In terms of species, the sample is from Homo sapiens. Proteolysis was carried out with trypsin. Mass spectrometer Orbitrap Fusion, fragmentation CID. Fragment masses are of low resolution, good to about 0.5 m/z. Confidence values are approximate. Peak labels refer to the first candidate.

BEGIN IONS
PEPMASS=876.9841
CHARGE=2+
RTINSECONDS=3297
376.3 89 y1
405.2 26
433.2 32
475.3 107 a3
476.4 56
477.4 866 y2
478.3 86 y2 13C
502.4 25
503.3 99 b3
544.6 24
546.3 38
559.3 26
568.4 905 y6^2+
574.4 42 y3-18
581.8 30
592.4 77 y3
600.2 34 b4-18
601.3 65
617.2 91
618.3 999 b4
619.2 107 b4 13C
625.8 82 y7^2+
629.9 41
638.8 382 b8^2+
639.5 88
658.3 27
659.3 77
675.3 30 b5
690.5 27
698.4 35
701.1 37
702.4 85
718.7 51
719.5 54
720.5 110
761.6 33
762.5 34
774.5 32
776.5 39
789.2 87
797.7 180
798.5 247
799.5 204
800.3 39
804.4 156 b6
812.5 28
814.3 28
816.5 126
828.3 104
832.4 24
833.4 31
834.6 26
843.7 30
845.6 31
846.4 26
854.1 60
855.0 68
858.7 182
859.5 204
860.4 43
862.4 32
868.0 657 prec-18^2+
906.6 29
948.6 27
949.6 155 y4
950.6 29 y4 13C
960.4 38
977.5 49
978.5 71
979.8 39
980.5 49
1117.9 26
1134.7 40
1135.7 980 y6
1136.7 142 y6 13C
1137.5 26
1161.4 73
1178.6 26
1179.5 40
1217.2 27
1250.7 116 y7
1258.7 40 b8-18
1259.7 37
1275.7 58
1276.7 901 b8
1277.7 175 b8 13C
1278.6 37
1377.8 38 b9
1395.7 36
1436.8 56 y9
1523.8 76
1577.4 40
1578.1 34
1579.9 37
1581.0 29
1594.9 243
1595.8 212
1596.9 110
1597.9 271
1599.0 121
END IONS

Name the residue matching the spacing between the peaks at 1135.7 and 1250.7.
It works out to 115.0, which fits aspartate (D) (residue mass 115.0).

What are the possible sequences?
  [TMT6plex]-SGEDGEK[TMT6plex]DTK[TMT6plex] - 99%